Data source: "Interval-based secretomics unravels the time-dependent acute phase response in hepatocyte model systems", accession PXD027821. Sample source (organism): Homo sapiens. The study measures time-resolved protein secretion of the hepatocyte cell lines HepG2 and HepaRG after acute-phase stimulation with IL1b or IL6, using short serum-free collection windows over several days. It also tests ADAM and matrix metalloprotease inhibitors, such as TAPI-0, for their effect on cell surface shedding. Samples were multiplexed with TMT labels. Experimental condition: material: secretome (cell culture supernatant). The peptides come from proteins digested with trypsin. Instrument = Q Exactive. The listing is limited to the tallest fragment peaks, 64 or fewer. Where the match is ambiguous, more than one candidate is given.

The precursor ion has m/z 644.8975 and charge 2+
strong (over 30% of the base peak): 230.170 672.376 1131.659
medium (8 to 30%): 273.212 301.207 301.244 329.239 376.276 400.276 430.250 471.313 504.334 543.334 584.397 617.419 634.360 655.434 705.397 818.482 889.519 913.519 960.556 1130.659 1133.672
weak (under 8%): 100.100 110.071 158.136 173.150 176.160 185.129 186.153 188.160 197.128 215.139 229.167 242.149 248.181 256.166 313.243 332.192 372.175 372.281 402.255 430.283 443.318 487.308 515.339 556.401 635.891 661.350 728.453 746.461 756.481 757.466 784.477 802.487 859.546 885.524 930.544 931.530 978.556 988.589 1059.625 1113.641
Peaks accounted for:
- 376.28: y(1)+
- 634.36: y(3)+
- 705.40: y(4)+
- 818.48: y(5)+
- 889.52: y(6)+
- 960.56: y(7)+
- 329.24: b(1)+
- 400.28: b(2)+
- 471.31: b(3)+
- 584.40: b(4)+
- 655.43: b(5)+
- 784.48: b(6)+
- 913.52: b(7)+
- 487.31: y(2)-H2O+
- 301.24: a(1)+
- 372.28: a(2)+
- 443.32: a(3)+
- 556.40: a(4)+
- 756.48: a(6)+
- 885.52: a(7)+
- 635.89: precursor-H2O++
- 256.17: int. AAL
- 230.17: intact tag
Interpretation: (+229.16)-VAALAEEK(+229.16)
Probability: 0.99
Modifications: a TMT 6/10/11-plex tag on the N-terminus and a TMT 6/10/11-plex tag on K8 | Formula: C52[13C]8H103N11[15N]2O17 | Monoisotopic mass: 1287.7804 Da | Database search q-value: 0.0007 | Protein's organism: Homo sapiens | Observed mass: 1287.780 Da | Residues the ladder does not order: none